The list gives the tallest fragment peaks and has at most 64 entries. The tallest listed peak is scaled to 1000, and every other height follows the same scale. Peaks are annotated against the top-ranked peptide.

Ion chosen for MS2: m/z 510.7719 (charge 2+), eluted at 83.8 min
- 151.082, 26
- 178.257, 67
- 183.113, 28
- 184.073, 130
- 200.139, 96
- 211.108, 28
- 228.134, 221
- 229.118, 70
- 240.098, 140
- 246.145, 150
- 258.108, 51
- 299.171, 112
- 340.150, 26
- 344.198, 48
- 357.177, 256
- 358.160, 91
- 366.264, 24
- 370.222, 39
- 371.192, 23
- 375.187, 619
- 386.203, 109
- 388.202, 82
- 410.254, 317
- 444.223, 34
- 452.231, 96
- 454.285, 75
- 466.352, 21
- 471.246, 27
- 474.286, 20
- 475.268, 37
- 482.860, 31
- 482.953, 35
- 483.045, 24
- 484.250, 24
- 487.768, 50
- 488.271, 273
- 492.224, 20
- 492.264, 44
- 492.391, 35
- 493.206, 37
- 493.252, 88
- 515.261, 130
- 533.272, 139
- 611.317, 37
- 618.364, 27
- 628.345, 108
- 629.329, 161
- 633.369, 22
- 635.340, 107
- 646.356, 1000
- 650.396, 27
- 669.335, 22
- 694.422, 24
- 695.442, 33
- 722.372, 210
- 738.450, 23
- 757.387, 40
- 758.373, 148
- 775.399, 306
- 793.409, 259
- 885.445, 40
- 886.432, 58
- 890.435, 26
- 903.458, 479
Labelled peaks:
a2: 200.139
b2-NH3: 211.108
b2: 228.134
y2-NH3: 229.118
internal EQ-H2O: 240.098
y2: 246.145
internal EQ: 258.108
b3: 299.171
y3-H2O: 357.177
y3-NH3: 358.160
internal IEQ: 371.192
y3: 375.187
b4: 386.203
y4-NH3: 471.246
y4: 488.271
b5-H2O: 515.261
b5: 533.272
a6: 618.364
b6-H2O: 628.345
b6-NH3: 629.329
y5: 635.340
b6: 646.356
y6: 722.372
b7-H2O: 757.387
b7-NH3: 758.373
b7: 775.399
y7: 793.409
b8-H2O: 885.445
b8-NH3: 886.432
b8: 903.458
Assignment: NLASFIEQV
Confidence: 0.99
Modifications: none; Chemical formula: C46H73N11O15; Theoretical neutral mass: 1019.5288 Da; Precursor mass error: +0.5 ppm; Cleavages seen: 7 of 8; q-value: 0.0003; Residues whose order the peaks leave open: N1-L2

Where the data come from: Sample species: Homo sapiens. Experimental condition: material: brain tumor tissue; clinical group: medulloblastoma; extract: HLA class I immunoprecipitation (W6/32). No protease step here; the peptides were measured undigested. The fragmentation method was CID, and the measurements were made on Orbitrap Fusion Lumos.